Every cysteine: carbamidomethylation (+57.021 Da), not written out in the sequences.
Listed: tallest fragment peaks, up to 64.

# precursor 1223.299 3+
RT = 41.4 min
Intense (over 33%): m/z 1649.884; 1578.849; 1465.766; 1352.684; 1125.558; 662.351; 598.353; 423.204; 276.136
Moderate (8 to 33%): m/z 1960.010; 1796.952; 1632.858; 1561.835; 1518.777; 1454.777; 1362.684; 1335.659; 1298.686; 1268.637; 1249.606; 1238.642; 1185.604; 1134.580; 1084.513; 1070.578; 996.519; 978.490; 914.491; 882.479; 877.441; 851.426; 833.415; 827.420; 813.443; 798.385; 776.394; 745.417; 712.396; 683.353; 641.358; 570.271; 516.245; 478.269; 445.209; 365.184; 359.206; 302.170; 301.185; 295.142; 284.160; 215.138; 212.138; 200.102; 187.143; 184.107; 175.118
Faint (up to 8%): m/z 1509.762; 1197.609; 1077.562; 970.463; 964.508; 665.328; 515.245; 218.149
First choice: M[Oxidation]KFFIDTANLAQIKEAQALGVLDGVTTNPSLM[Oxidation]AK [0.99]
Chemical formula: C162H267N41O51S2 | Calculated mass: 3666.9001 Da | Explained intensity: 53% | Source protein: Probable transaldolase (tal, A5FB46) | Position in protein: 1-34
Annotated peaks: 212.138 -> b2-CH4SO, 218.149 -> y2, 276.136 -> b2, 284.160 -> VTT-H2O internal, 301.185 -> y3-CH4SO, 302.170 -> VTT internal, 359.206 -> b3-CH4SO, 365.184 -> y3, 423.204 -> b3, 445.209 -> PSLM[Oxidation] internal, 478.269 -> y4, 516.245 -> PSLM[Oxidation]A internal, 570.271 -> b4, 598.353 -> y6-CH4SO, 662.351 -> y6, 683.353 -> b5, 712.396 -> y7-CH4SO, 776.394 -> y7, 798.385 -> b6, 813.443 -> y8-CH4SO, 877.441 -> y8, 914.491 -> y9-CH4SO, 970.463 -> b8, 978.490 -> y9, 1070.578 -> y11-CH4SO, 1077.562 -> y10, 1084.513 -> b9, 1134.580 -> y11, 1185.604 -> y12-CH4SO, 1249.606 -> y12, 1268.637 -> b11, 1298.686 -> y13-CH4SO, 1362.684 -> y13, 1454.777 -> y15-CH4SO, 1509.762 -> b13, 1518.777 -> y15

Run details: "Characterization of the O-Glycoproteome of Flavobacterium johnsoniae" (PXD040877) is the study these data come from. The sample comes from Flavobacterium johnsoniae UW101. Conditions of this sample: strain: UW101; material: soluble fraction; extract: SDS-PAGE gel bands, trypsin digest. Proteins were digested with trypsin. The mass spectrometer used for acquisition was Orbitrap Fusion Lumos.